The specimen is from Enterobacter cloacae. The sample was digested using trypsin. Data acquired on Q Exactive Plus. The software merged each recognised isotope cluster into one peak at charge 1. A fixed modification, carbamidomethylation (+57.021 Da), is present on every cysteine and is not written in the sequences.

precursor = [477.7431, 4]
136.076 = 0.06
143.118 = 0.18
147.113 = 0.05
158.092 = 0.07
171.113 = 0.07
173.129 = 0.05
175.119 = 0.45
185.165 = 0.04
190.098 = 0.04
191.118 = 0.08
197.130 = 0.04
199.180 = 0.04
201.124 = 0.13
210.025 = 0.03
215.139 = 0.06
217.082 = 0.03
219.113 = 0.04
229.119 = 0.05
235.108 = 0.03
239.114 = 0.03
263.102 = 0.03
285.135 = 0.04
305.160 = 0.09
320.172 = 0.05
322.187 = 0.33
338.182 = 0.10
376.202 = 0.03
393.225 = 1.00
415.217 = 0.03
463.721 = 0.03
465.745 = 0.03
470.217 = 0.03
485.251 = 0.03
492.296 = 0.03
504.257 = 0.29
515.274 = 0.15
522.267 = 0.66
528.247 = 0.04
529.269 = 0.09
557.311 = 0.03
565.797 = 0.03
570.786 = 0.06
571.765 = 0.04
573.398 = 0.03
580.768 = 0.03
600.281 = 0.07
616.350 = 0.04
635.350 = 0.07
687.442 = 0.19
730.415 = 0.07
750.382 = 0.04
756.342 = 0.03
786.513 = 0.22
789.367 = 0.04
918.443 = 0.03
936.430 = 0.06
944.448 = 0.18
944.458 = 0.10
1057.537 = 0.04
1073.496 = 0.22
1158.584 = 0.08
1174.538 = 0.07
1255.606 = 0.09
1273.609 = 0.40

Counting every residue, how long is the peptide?
Residue count: 16.

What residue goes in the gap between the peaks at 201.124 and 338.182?
The peaks are 137.058 apart, matching histidine (H) with residue mass 137.059.

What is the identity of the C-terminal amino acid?
R, that is, arginine.

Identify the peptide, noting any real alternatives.
#1 VTHFDKTDITDLEAFR | 0.99

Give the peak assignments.
m/z 393.225: y3
m/z 522.267: y4
m/z 175.119: y1
m/z 1273.609: b11
m/z 322.187: y2
m/z 504.257: y4-H2O
m/z 944.448: b8
m/z 201.124: b2
m/z 338.182: b3
m/z 305.160: y2-NH3
m/z 1255.606: b11-H2O
m/z 529.269: b9++
m/z 191.118: internal-AF-CO
m/z 1158.584: b10
m/z 600.281: b5
m/z 635.350: y5
m/z 158.092: y1-NH3
m/z 570.786: b10-H2O++
m/z 215.139: internal-IT
m/z 229.119: internal-DI
m/z 173.129: a2
m/z 320.172: b3-H2O
m/z 219.113: internal-AF
m/z 1057.537: b9
m/z 750.382: y6
m/z 285.135: internal-HF
m/z 197.130: internal-IT-H2O
m/z 485.251: b4
m/z 239.114: internal-TH
m/z 217.082: internal-TD
m/z 415.217: b7++
m/z 463.721: b8-H2O++
m/z 376.202: y3-NH3
m/z 235.108: internal-FD-CO
m/z 263.102: internal-FD

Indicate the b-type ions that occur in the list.
b2, b3, b4, b5, b7, b8, b9, b10 and b11.

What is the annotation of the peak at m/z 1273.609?
The ion observed at m/z 1273.609 is b11. It represents the first 11 residues (VTHFDKTDITD), charge 1+.

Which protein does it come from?
Acetyltransferase component of pyruvate dehydrogenase complex (aceF, A0A330G8K1), residues 429 to 444; the same sequence is also encoded elsewhere (other genes: 1).